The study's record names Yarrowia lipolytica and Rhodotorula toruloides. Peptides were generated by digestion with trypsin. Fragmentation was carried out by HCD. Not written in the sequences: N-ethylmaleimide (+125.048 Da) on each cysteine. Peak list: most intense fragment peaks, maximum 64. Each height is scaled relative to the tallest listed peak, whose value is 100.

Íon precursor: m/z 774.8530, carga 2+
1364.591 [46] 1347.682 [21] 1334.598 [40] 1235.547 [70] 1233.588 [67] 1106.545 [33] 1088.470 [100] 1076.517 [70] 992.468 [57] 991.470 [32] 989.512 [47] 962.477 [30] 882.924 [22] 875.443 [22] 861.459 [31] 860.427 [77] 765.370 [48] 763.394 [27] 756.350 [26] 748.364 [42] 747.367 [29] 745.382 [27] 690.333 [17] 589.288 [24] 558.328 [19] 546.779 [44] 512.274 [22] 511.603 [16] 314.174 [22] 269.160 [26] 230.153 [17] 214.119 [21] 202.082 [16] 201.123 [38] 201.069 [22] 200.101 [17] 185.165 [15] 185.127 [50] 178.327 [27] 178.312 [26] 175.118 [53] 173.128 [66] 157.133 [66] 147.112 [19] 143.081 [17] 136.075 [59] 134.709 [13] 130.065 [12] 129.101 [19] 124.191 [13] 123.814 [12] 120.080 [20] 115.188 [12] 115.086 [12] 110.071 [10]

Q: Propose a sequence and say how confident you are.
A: AIEFCDGVVEGER
Posterior probability: 99%

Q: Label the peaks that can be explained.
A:
120.080  imm. F
157.133  a2
175.118  y1
185.127  b2
314.174  b3
589.288  y5
745.382  y7
860.427  y8
1088.470  y9
1235.547  y10
1364.591  y11

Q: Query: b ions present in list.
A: b2 and b3.

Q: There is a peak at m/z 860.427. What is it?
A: For m/z 860.427, the assignment is y8: the last 8 residues (DGVVEGER), charge 1+.